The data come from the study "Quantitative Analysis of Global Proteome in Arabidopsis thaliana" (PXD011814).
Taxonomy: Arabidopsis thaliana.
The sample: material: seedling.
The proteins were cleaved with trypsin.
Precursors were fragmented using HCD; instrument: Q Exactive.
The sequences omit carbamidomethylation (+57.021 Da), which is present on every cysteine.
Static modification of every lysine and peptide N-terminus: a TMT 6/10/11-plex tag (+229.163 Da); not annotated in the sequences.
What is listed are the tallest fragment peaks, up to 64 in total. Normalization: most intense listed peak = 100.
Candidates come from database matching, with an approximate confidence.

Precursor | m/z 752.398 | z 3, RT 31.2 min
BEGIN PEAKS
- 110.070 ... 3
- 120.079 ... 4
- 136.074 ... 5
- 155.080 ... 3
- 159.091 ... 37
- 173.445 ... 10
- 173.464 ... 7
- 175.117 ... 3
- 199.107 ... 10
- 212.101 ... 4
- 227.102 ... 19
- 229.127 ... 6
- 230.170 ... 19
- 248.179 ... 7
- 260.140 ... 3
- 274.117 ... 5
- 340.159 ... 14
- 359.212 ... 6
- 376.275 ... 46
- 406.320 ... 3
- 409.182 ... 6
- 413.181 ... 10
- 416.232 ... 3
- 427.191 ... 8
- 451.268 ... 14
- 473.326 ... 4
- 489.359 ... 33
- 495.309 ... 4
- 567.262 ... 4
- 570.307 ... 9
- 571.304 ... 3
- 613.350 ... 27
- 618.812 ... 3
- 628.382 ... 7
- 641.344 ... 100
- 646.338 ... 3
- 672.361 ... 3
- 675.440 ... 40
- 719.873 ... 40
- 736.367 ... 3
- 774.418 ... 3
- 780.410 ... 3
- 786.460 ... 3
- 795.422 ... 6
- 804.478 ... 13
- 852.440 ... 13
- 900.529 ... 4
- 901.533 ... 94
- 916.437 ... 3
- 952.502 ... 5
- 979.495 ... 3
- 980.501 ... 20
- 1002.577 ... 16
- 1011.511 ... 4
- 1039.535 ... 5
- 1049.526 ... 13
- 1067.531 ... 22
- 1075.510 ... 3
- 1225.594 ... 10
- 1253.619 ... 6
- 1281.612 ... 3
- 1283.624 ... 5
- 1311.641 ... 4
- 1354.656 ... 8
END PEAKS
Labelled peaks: 376.275 = y1; 489.359 = y2; 675.440 = y3; 804.478 = y4; 901.533 = y5; 451.268 = y5 2+; 1002.577 = y6; 359.212 = b1; 416.232 = b2; 570.307 = b4; 641.344 = b5; 795.422 = b7; 852.440 = b8; 980.501 = b9; 1067.531 = b10; 1253.619 = b11; 1354.656 = b12; 1049.526 = b10-H2O; 613.350 = a5; 952.502 = a9; 1039.535 = a10; 155.080 = internal GP; 199.107 = internal TP; 212.101 = internal GPG; 227.102 = internal PE; 274.117 = internal SW; 340.159 = internal PGGQ; 413.181 = internal PEW; 427.191 = internal PGGQS; 159.091 = imm. W; 230.170 = cleaved tag
Best match: EGPGAPGGQSWTPEWLK
Confidence in the match: 99%
Modifications: only the fixed ones
Formula: C98[13C]8H157N23[15N]2O29
Calculated mass: 2254.1788 Da
Share of listed intensity explained: 78%
Residues whose order the peaks leave open: P3-G4, P6-G7